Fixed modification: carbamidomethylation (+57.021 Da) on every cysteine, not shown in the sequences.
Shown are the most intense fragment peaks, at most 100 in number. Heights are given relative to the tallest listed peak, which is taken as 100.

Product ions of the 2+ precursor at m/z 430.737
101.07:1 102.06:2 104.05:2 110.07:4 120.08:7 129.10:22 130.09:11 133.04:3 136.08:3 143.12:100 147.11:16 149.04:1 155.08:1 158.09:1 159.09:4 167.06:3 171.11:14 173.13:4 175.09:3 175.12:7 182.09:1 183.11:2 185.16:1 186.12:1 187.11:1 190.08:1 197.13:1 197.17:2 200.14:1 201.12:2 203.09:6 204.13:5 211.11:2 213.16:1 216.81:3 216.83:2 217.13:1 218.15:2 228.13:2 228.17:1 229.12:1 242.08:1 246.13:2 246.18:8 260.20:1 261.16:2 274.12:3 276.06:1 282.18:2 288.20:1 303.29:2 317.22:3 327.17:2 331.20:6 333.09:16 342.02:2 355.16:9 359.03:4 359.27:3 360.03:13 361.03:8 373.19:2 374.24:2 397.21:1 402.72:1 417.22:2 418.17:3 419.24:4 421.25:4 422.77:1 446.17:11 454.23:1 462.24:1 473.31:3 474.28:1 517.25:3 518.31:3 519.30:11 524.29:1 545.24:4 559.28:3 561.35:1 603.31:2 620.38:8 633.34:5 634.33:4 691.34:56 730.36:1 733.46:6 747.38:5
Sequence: LNDVMLR - 0.90
Molecular formula: C36H65N11O11S; Monoisotopic mass: 859.4586 Da; Matched intensity: 7%; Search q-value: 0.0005; Protein match: Glutamate receptor ionotropic, delta-1 (GRID1, Q9ULK0); Protein positions: 149-155; Protein's organism: Homo sapiens; Neutral mass: 859.459 Da; Order not shown by the fragments: none
Labelled peaks:
* 104.05 = immonium M
* 158.09 = y1-NH3
* 175.12 = y1
* 200.14 = a2
* 211.11 = b2-NH3
* 228.13 = b2
* 288.20 = y2
* 419.24 = y3
* 518.31 = y4
* 633.34 = y5
* 730.36 = y6-NH3
* 747.38 = y6

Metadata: The sample material stems from Homo sapiens. Enzyme used for proteolysis: trypsin. MS/MS on Q Exactive HF, fragmentation by HCD.